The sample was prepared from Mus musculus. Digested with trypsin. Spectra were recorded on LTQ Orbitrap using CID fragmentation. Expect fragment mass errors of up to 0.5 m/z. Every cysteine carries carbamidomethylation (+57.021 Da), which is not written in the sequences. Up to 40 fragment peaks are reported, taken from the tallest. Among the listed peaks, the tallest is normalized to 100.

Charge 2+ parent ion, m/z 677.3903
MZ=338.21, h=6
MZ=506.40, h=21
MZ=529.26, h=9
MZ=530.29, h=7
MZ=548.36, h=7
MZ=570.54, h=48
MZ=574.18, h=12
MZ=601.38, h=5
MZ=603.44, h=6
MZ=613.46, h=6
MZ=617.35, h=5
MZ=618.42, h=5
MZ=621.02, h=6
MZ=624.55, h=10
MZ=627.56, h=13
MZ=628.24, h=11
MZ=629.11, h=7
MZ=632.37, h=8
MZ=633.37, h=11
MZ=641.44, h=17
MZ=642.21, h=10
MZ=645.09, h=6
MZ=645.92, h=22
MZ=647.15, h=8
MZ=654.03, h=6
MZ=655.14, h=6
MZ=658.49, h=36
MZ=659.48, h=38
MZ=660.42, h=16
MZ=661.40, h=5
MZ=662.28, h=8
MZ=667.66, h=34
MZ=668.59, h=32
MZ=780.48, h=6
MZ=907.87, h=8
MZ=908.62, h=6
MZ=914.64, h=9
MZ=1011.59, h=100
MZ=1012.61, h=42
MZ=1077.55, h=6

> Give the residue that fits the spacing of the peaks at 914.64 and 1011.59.
Taking the difference yields 96.95, in agreement with proline (P), residue mass 97.05.

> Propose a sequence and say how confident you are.
ITKPPQDQSVIK (0.99)

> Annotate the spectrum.
y9++	506.40
y10++	570.54
y5	574.18
y11++	621.02
b7	780.48
y8	914.64
y9	1011.59
y9 isotope	1012.61
b10-NH3	1077.55

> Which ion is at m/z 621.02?
The signal at m/z 621.02 is annotated y11++: the last 11 residues (TKPPQDQSVIK), charge 2+.

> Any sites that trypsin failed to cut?
The peptide contains none.

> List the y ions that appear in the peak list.
y5, y8, y9, y10 and y11.